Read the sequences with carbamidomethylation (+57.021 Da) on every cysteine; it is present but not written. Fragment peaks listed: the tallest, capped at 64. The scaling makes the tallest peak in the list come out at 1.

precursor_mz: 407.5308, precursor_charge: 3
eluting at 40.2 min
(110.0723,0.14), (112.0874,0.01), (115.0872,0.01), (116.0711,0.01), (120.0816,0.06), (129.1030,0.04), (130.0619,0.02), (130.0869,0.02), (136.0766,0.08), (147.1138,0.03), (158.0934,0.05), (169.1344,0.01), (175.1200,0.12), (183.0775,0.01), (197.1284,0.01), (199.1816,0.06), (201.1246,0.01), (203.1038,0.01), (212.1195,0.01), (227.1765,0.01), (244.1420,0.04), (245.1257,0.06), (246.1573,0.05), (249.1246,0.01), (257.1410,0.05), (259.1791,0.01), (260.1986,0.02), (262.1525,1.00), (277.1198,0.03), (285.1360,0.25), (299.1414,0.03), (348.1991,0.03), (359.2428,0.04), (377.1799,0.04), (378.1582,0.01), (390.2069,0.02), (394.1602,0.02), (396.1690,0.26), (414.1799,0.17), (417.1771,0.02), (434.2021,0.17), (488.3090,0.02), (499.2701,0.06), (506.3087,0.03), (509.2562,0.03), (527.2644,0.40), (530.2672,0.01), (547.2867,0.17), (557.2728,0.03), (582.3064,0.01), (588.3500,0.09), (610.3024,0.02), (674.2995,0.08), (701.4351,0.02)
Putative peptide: HFELM[Oxidation]IGDSR
Probability correct: 99%
Modified residues: oxidation on M5; Theoretical neutral mass: 1219.5656 Da; Precursor error: +4.1 ppm; Protein's organism: Homo sapiens; Measured neutral mass: 1219.571 Da
Explained peaks: [(262.1525, "y2"), (527.2644, "b4"), (396.1690, "b3-H2O"), (285.1360, "b2"), (547.2867, "y5"), (414.1799, "b3"), (434.2021, "y4"), (110.0723, "immonium H"), (175.1200, "y1"), (674.2995, "b5"), (499.2701, "a4"), (120.0816, "immonium F"), (245.1257, "y2-NH3"), (257.1410, "a2"), (158.0934, "y1-NH3"), (377.1799, "y3"), (244.1420, "y2-H2O"), (509.2562, "b4-H2O"), (277.1198, "int. FE"), (390.2069, "int. FEL"), (610.3024, "b5-CH4SO"), (417.1771, "y4-NH3"), (249.1246, "int. FE-CO"), (112.0874, "immonium R-NH3")]

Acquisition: Source organism: Homo sapiens. The peptides result from digestion with trypsin. Precursors were fragmented using HCD.